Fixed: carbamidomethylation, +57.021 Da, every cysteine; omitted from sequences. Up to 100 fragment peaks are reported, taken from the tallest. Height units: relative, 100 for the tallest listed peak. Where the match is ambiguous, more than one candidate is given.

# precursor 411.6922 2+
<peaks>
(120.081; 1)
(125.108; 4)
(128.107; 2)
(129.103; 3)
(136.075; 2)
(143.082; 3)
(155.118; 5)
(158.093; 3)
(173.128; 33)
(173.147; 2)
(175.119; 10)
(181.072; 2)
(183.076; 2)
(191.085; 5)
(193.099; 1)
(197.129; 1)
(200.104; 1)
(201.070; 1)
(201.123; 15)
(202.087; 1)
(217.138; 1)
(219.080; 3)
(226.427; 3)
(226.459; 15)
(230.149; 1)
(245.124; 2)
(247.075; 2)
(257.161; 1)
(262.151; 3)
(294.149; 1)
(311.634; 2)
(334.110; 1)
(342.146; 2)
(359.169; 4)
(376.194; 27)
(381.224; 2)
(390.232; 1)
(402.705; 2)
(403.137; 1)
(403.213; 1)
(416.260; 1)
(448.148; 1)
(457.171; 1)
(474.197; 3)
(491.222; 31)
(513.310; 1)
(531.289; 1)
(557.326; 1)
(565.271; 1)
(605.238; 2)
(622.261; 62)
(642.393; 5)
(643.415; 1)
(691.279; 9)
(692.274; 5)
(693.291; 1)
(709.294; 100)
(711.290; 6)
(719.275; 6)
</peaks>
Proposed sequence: LSMDNSR (0.99)
Mass error: -0.4 ppm | Peptide ends: one end was not made by the enzyme
Annotated peaks: 709.29 = y_6, 622.26 = y_5, 173.13 = a_2, 491.22 = y_4, 376.19 = y_3, 201.12 = b_2, 175.12 = y_1, 691.28 = y_6-H2O, 191.09 = int(SM-CO), 359.17 = y_3-NH3, 262.15 = y_2, 474.20 = y_4-NH3, 219.08 = int(SM), 158.09 = y_1-NH3, 311.63 = y_5^2, 245.12 = y_2-NH3, 605.24 = y_5-NH3, 247.08 = int(MD), 334.11 = int(SMD), 201.07 = int(SM-H2O), 448.15 = int(SMDN)

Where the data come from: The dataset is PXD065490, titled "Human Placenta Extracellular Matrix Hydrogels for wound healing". Sample species: Homo sapiens. Protease used: trypsin. Instrument: Orbitrap Exploris 480.